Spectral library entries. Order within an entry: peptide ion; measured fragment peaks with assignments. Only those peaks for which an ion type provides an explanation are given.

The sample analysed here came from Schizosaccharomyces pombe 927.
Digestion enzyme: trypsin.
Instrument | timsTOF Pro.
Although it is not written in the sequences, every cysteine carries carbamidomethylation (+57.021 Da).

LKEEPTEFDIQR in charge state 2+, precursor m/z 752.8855
303.183, 4 y2+
353.221, 5 b3-H2O+
371.227, 4 b3+
387.187, 6 int KEE
416.259, 11 y3+
494.239, 5 y8-H2O++
500.270, 7 b4+
590.249, 7 int PTEFD
678.363, 9 y5+
696.347, 16 y11++
696.853, 19 y11++ M+1
743.872, 8 prec-H2O++
744.376, 10 prec-NH3++
807.404, 4 y6+
808.402, 4 y6+ M+1
908.444, 5 y7+
946.482, 4 a8+
974.494, 4 b8+
1005.501, 66 y8+
1263.580, 13 y10+
1504.761, 100 prec+
Confidence: 99%

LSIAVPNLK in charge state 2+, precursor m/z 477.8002
228.134, 3 int NL
260.194, 3 y2+
296.201, 4 b3-H2O+
325.185, 14 int PNL
357.211, 13 y3-NH3+
374.241, 6 y3+
454.267, 9 y4-NH3+
471.292, 100 y4+
570.364, 20 y5+
641.398, 75 y6+
754.480, 24 y7+
841.512, 24 y8+
Confidence: 99%